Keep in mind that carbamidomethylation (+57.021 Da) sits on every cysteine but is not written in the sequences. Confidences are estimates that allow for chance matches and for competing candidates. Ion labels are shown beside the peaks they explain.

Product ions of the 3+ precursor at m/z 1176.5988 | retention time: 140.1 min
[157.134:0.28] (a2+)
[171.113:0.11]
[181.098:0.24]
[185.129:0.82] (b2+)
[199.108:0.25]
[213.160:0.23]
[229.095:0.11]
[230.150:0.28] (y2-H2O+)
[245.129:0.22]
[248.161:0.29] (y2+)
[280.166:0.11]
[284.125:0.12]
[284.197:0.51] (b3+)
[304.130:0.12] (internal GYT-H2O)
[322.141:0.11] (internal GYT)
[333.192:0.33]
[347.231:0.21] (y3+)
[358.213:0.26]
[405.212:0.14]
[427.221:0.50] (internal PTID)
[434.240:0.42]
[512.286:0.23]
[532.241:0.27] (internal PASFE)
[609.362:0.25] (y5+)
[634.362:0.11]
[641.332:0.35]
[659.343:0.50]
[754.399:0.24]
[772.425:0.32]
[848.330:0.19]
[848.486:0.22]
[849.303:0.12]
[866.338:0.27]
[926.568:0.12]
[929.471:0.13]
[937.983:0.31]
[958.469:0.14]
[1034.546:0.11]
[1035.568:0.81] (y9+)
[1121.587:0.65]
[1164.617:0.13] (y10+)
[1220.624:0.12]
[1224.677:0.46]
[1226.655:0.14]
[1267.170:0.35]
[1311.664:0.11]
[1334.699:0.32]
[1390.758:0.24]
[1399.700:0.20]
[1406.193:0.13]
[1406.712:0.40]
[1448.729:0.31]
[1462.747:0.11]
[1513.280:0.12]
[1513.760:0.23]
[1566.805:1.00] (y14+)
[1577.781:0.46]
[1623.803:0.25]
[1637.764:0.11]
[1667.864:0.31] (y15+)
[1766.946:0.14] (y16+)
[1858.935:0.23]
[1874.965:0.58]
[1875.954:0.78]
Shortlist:
- LAVGYTLDELDNDITKVTPASFEPTIDYVVTK 0.90
Modifications: none; Monoisotopic mass: 3526.7971 Da; Intensity explained: 33%; Bond coverage: 10 of 31; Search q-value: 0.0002; Protein match: Carbamoyl phosphate synthase large chain (carB, Q5LUX9); Residues: 339-370; Taxon: Ruegeria pomeroyi; Stretches of unproven order: L1-A2, G4-K16, P19-F22, P24-D27, Y28-V29, T31-K32

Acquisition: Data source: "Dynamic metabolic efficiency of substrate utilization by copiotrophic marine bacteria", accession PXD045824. Species in the dataset: Alteromonas macleodii and Ruegeria pomeroyi DSS-3. Experimental condition: strain: DSS-3; material: cells; medium: acetate. The protein sample was treated with trypsin for digestion. Data were collected on Orbitrap Fusion.